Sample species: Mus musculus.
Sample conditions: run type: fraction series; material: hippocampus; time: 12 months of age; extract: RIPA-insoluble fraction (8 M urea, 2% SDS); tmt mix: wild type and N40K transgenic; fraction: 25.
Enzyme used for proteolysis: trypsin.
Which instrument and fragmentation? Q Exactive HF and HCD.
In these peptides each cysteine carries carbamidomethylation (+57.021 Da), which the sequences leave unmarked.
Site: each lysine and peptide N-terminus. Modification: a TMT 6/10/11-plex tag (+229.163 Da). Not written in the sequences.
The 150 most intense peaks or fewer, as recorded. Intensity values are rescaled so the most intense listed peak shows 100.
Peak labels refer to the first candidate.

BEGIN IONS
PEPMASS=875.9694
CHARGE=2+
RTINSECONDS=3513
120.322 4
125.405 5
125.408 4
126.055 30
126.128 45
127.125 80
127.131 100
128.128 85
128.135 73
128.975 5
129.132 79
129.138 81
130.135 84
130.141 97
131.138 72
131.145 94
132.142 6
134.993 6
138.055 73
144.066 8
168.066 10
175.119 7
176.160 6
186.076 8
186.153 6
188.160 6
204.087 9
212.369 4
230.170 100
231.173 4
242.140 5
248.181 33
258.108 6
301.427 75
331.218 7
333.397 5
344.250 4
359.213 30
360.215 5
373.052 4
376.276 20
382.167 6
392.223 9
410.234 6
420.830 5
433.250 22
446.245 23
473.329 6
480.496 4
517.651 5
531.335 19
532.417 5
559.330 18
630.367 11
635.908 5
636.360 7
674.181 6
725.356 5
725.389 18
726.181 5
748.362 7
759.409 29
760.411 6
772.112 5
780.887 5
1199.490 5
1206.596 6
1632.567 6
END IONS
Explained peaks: y1 = 376.28, y3 = 636.36, b1 = 359.21, b2 = 446.25, b3 = 559.33, b4 = 630.37, b5 = 759.41, a1 = 331.22, a3 = 531.34, whole tag = 230.17, tag reporter = 126.13, tag reporter = 127.13, tag reporter = 127.13, tag reporter = 128.13, tag reporter = 128.14, tag reporter = 129.13, tag reporter = 129.14, tag reporter = 130.14, tag reporter = 130.14, tag reporter = 131.14, tag reporter = 131.15, tag reporter 13C = 132.14, whole tag 13C = 231.17, b1 13C = 360.22, b5 13C = 760.41
Ranked matches:
1) ESIAEVQEMEK (0.99)
Modifications: only the fixed ones; Calculated mass: 1749.9224 Da; Error: +1.0 ppm; Species: Mus musculus